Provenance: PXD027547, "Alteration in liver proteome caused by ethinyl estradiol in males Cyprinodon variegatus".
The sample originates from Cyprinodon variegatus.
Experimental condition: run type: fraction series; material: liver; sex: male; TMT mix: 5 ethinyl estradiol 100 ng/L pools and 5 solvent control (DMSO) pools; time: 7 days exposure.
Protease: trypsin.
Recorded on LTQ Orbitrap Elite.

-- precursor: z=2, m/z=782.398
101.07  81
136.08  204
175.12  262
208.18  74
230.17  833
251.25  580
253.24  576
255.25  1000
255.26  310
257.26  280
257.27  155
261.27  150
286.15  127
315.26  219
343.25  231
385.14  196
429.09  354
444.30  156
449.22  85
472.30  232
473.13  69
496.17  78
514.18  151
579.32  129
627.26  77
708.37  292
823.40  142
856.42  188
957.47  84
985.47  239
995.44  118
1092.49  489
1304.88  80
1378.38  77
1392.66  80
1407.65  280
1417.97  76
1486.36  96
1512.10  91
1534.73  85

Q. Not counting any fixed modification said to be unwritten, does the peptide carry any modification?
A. Yes, it has a TMT 6/10/11-plex tag on the N-terminus.

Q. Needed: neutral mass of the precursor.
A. Using (m/z − 1.00728) × 2, the mass is 1562.781 Da.

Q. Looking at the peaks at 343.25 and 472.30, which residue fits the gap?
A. With a residue mass of 129.04, glutamate (E) matches the gap of 129.05.

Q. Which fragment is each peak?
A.
175.12: y1 +R
579.32: y4 +LYQ
708.37: y5 +E
823.40: y6 +D
995.44: y8 +GD
1092.49: y9 +P
343.25: b1 +[+229.1629]-L
472.30: b2 +E
856.42: b6
985.47: b7 +E
286.15: y2-NH3
449.22: y3-NH3
315.26: a1
444.30: a2
957.47: a7
385.14: PGDD internal
514.18: PGDDE internal
627.26: PGDDEL internal
101.07: imm(Q)
136.08: imm(Y)
230.17: whole tag

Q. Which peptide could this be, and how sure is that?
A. [+229.1629]-LEPGDDELYQR, 0.99

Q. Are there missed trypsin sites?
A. It has none.

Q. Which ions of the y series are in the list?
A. y1, y4, y5, y6, y8 and y9.

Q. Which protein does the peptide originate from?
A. NADH dehydrogenase [ubiquinone] 1 alpha subcomplex assembly factor 3 (A0A3Q2CP62), residues 39 to 49.